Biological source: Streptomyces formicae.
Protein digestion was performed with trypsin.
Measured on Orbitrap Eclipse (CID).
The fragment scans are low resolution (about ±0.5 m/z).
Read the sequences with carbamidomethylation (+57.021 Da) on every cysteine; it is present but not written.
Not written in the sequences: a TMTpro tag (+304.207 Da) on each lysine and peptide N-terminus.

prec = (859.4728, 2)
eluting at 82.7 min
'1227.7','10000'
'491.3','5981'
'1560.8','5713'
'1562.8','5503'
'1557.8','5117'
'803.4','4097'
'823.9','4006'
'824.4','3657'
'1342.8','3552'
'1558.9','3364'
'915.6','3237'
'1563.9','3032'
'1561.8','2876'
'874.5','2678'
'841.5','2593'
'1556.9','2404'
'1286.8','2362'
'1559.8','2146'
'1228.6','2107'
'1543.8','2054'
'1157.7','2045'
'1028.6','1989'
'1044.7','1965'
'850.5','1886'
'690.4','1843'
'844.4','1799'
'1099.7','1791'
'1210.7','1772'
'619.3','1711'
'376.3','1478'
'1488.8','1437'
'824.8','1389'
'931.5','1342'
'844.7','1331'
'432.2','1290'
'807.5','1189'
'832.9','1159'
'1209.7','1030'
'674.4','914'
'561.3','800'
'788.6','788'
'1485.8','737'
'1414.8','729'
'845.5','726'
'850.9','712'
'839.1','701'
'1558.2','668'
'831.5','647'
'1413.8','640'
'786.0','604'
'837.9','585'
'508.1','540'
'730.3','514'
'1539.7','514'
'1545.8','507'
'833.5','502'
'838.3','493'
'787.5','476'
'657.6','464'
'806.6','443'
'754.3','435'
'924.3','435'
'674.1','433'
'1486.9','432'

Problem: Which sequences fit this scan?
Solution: ADQALAGLLEQER 0.99

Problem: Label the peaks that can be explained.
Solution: 1227.7 y11; 491.3 b2; 803.4 b5; 1342.8 y12; 915.6 y8; 874.5 b6; 1286.8 b10; 1228.6 y11 13C; 1543.8 b12; 1157.7 b9; 1028.6 y9; 1044.7 b8; 850.5 p-H2O^2; 690.4 b4; 844.4 y7; 1099.7 y10; 1210.7 y11-NH3; 619.3 b3; 376.3 b1; 931.5 b7; 432.2 y3; 1209.7 y11-H2O; 674.4 y5; 561.3 y4; 1414.8 b11; 787.5 y6

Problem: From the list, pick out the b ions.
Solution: b1, b2, b3, b4, b5, b6, b7, b8, b9, b10, b11 and b12.

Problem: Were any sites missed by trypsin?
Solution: No missed cleavages.